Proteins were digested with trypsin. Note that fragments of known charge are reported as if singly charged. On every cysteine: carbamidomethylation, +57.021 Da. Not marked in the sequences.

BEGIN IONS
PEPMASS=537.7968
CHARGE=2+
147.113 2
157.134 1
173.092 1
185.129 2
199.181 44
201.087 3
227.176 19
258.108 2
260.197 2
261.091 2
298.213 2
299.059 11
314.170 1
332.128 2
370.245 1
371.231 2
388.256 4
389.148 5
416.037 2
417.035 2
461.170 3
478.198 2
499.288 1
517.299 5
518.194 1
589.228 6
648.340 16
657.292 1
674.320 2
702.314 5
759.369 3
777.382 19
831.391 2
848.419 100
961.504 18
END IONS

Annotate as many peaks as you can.
y1 147.113 | y2 260.197 | y3 388.256 | y4 517.299 | y5 648.340 | y6 777.382 | y7 848.419 | y8 961.504 | b2 227.176 | b3 298.213 | y3-H2O 370.245 | y3-NH3 371.231 | y4-H2O 499.288 | y6-H2O 759.369 | y7-NH3 831.391 | a2 199.181 | int(LA-CO) 157.134 | int(AE-CO) 173.092 | int(LA) 185.129 | int(AE) 201.087 | int(EQ) 258.108 | int(EM) 261.091 | int(LAE) 314.170 | int(AEM) 332.128 | int(MEQ) 389.148 | int(AEME) 461.170 | int(EMEQ) 518.194

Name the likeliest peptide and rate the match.
LLAEMEQIK
How sure: secure

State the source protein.
Gamma-taxilin (LOC113499300, A0A7E5W4D6, Trichoplusia ni), residues 239 to 247.

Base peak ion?
At m/z 848.419: y7, corresponding to the last 7 residues (AEMEQIK), charge 1+.